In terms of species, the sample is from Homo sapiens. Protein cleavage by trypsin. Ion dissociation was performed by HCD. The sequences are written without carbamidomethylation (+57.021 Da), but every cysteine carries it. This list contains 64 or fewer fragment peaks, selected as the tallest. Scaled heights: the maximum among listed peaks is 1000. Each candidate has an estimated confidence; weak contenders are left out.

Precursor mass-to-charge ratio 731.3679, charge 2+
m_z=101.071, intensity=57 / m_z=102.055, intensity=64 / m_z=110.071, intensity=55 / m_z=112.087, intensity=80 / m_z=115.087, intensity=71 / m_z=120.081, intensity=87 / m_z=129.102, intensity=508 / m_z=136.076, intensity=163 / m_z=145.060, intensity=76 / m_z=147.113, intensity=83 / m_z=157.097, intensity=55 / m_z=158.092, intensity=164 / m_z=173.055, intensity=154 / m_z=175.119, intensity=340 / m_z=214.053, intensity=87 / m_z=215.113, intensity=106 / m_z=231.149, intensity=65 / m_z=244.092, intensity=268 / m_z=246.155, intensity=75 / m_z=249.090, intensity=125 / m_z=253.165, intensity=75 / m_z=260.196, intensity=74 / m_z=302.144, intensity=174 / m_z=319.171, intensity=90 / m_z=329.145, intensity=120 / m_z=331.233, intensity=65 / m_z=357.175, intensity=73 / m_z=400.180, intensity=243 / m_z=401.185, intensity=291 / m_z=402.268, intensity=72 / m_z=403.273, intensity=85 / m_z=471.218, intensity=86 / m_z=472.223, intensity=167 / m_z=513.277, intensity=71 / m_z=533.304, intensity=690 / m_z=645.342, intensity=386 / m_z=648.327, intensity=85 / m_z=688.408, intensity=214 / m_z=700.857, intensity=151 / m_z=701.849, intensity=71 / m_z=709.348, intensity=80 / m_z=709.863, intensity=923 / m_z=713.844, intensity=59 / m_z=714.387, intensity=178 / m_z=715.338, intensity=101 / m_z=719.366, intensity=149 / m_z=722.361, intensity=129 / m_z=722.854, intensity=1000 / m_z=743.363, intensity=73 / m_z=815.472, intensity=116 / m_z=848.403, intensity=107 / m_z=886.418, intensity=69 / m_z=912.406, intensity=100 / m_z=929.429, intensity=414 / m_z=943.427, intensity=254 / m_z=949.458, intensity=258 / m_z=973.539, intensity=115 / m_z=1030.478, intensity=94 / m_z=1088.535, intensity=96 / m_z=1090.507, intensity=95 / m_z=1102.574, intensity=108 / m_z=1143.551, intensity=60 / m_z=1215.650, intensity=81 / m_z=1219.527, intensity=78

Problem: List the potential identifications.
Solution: (carb)-EALRTEADTISGR
Estimated probability: 99%

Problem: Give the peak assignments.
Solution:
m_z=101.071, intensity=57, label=? / m_z=102.055, intensity=64, label=immonium E / m_z=110.071, intensity=55, label=? / m_z=112.087, intensity=80, label=immonium R-NH3 / m_z=115.087, intensity=71, label=? / m_z=120.081, intensity=87, label=? / m_z=129.102, intensity=508, label=? / m_z=136.076, intensity=163, label=? / m_z=145.060, intensity=76, label=a1 / m_z=147.113, intensity=83, label=? / m_z=157.097, intensity=55, label=? / m_z=158.092, intensity=164, label=y1-NH3 / m_z=173.055, intensity=154, label=b1 / m_z=175.119, intensity=340, label=y1 / m_z=214.053, intensity=87, label=? / m_z=215.113, intensity=106, label=y2-NH3 / m_z=231.149, intensity=65, label=? / m_z=244.092, intensity=268, label=b2 / m_z=246.155, intensity=75, label=? / m_z=249.090, intensity=125, label=? / m_z=253.165, intensity=75, label=? / m_z=260.196, intensity=74, label=? / m_z=302.144, intensity=174, label=y3-NH3 / m_z=319.171, intensity=90, label=y3 / m_z=329.145, intensity=120, label=? / m_z=331.233, intensity=65, label=? / m_z=357.175, intensity=73, label=b3 / m_z=400.180, intensity=243, label=? / m_z=401.185, intensity=291, label=? / m_z=402.268, intensity=72, label=? / m_z=403.273, intensity=85, label=? / m_z=471.218, intensity=86, label=? / m_z=472.223, intensity=167, label=? / m_z=513.277, intensity=71, label=b4 / m_z=533.304, intensity=690, label=y5 / m_z=645.342, intensity=386, label=y12^2+ / m_z=648.327, intensity=85, label=y6 / m_z=688.408, intensity=214, label=? / m_z=700.857, intensity=151, label=? / m_z=701.849, intensity=71, label=? / m_z=709.348, intensity=80, label=? / m_z=709.863, intensity=923, label=? / m_z=713.844, intensity=59, label=? / m_z=714.387, intensity=178, label=? / m_z=715.338, intensity=101, label=? / m_z=719.366, intensity=149, label=y7 / m_z=722.361, intensity=129, label=prec-H2O^2+ / m_z=722.854, intensity=1000, label=prec-NH3^2+ / m_z=743.363, intensity=73, label=b6 / m_z=815.472, intensity=116, label=? / m_z=848.403, intensity=107, label=y8 / m_z=886.418, intensity=69, label=? / m_z=912.406, intensity=100, label=b8-NH3 / m_z=929.429, intensity=414, label=b8 / m_z=943.427, intensity=254, label=? / m_z=949.458, intensity=258, label=y9 / m_z=973.539, intensity=115, label=? / m_z=1030.478, intensity=94, label=b9 / m_z=1088.535, intensity=96, label=y10-NH3 / m_z=1090.507, intensity=95, label=? / m_z=1102.574, intensity=108, label=? / m_z=1143.551, intensity=60, label=b10 / m_z=1215.650, intensity=81, label=? / m_z=1219.527, intensity=78, label=?